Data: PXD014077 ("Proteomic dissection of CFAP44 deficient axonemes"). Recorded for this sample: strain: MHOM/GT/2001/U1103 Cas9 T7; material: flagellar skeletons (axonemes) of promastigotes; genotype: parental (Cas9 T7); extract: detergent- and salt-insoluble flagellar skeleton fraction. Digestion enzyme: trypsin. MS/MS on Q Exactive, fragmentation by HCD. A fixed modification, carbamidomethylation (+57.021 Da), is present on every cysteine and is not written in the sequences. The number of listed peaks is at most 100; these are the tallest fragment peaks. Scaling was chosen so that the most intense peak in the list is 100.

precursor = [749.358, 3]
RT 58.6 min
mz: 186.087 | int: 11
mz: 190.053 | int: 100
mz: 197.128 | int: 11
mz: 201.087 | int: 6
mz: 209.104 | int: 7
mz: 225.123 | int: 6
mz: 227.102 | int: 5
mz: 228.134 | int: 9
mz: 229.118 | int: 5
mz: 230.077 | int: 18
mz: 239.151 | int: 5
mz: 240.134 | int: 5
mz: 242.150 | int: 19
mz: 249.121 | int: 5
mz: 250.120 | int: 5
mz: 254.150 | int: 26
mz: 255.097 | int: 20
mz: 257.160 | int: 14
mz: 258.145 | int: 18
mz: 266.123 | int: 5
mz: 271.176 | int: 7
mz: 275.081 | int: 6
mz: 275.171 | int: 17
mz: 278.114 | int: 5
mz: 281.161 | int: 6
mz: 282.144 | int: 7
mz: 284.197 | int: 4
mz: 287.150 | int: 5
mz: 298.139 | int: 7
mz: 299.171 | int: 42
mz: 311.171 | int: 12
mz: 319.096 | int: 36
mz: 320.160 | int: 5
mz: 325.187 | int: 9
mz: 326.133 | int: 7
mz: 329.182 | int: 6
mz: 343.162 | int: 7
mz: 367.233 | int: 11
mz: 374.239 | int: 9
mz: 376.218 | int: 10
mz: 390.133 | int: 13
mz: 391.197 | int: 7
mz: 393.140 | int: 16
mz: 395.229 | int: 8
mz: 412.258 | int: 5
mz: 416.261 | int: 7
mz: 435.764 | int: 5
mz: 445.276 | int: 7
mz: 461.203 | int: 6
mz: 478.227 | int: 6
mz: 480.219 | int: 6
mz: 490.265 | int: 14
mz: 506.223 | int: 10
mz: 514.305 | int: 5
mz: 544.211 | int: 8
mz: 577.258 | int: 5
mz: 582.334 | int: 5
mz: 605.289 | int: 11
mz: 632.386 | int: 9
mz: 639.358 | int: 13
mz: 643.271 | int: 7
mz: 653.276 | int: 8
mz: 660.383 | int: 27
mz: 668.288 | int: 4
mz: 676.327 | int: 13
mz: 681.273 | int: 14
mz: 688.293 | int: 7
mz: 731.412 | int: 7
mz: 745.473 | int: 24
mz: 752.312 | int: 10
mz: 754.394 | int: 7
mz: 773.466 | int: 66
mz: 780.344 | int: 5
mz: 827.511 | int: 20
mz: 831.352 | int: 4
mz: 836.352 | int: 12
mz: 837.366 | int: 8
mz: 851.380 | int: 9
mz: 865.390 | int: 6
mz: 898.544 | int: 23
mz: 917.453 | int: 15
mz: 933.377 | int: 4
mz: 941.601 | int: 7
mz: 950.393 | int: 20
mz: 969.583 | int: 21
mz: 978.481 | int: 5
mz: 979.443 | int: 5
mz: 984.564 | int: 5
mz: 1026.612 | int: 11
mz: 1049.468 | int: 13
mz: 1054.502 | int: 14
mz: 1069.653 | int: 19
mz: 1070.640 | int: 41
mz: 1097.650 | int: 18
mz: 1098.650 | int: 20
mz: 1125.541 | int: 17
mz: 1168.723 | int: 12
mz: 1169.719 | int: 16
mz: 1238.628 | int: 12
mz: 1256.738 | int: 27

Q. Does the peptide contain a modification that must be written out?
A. Yes, namely acetylation on the N-terminus and oxidation on M1.

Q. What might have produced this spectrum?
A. [Acetyl]-M[Oxidation]EALDNYLIAHYDGHAVQK - near certain, 99%

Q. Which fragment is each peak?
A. 275.171 y2, 374.239 y3, 445.276 y4, 582.334 y5, 639.358 y6, 917.453 y8, 1054.502 y9, 1125.541 y10, 1238.628 y11, 190.053 b1, 319.096 b2, 390.133 b3, 257.160 y2-H2O, 258.145 y2-NH3, 255.097 b2-CH4SO, 326.133 b3-CH4SO, 668.288 b6-CH4SO, 831.352 b7-CH4SO, 266.123 int. GHA, 299.171 int. AVQ, 343.162 int. LDN, 391.197 int. NYL, 393.140 int. DNY, 506.223 int. LDNY

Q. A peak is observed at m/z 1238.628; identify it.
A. The peak at m/z 1238.628 belongs to y11, i.e. the last 11 residues (IAHYDGHAVQK), charge 1+.